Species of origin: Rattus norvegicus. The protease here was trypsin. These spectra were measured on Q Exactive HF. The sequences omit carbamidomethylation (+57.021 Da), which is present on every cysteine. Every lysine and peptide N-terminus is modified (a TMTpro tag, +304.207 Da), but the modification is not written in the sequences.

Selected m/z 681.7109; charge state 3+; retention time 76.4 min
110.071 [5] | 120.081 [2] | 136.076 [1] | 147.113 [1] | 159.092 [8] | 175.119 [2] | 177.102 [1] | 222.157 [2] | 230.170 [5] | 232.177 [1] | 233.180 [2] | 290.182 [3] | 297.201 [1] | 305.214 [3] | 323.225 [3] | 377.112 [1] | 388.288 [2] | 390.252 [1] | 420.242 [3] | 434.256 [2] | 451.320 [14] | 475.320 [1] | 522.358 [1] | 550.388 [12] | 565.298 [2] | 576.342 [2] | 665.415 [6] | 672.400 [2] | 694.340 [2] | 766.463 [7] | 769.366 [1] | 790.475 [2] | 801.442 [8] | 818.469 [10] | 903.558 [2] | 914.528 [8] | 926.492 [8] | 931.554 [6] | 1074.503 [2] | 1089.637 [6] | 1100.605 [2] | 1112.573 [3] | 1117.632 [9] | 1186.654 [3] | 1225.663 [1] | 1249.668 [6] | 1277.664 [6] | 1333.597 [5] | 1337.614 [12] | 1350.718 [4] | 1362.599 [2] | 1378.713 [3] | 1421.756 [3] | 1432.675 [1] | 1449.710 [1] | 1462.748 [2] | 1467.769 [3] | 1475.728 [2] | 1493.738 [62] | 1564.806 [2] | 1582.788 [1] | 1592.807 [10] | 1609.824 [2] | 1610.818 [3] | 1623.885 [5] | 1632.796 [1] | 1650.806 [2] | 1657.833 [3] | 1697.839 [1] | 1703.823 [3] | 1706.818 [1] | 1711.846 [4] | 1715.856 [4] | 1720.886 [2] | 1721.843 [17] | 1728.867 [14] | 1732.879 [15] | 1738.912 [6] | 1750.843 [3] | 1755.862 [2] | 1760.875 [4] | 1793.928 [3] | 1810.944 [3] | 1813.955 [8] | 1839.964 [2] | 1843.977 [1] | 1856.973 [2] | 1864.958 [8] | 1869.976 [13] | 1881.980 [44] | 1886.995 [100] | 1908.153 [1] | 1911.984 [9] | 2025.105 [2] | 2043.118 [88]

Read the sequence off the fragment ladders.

The 3+ precursor at m/z 681.7109 corresponds to a neutral mass of 2042.111 Da.

y ions read from the C-terminal end; the starting point is water plus a proton (19.018):
y1 451.320: +432.302 = K(+304.21)
y2 550.388: +99.068 = V
y3 665.415: +115.027 = D
y4 766.463: +101.048 = T
y5 926.492: +160.029 = C(+57.02)
y6 1112.573: +186.081 = W
y7 1225.663: +113.090 = L/I
y(n) 1623.885: +398.222 = residues not identified by this step
Interval from the last y ion to the full peptide (MH+): 419.23 = D with the terminal +304.21

The b series goes from the N-terminus, and its starting value is a proton (1.007):
b1 420.242: +419.235 = D with the terminal +304.21
b2 576.342: +156.100 = R
b4 818.469: +242.127 = possibly E + L/I
b5 931.554: +113.085 = L/I
b6 1117.632: +186.078 = W
b7 1277.664: +160.032 = C(+57.02)
b8 1378.713: +101.049 = T
b9 1493.738: +115.025 = D
b10 1592.807: +99.069 = V
Interval from the last b ion to the full peptide (MH+ less H2O): 432.30 = K(+304.21)

Putting the steps together: DR[242.127]LWCTDVK. This is not a full sequence. I and L are not distinguished.

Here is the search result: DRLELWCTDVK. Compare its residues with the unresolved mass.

Gap 242.127 -> LE (242.127)
Peptide mass: 2042.112 Da (calculated).

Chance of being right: 99%
Marked peaks: [(451.320, "y1"), (550.388, "y2"), (665.415, "y3"), (766.463, "y4"), (926.492, "y5"), (1112.573, "y6"), (1225.663, "y7"), (1623.885, "y10"), (420.242, "b1"), (576.342, "b2"), (818.469, "b4"), (931.554, "b5"), (1117.632, "b6"), (1277.664, "b7"), (1378.713, "b8"), (1493.738, "b9"), (1592.807, "b10"), (672.400, "b3-NH3"), (801.442, "b4-NH3"), (914.528, "b5-NH3"), (1100.605, "b6-NH3"), (1475.728, "b9-H2O"), (790.475, "a4"), (903.558, "a5"), (1089.637, "a6"), (1249.668, "a7"), (1350.718, "a8"), (1564.806, "a10"), (2043.118, "precursor"), (377.112, "int(CTD)"), (159.092, "immonium W"), (305.214, "cleaved tag")]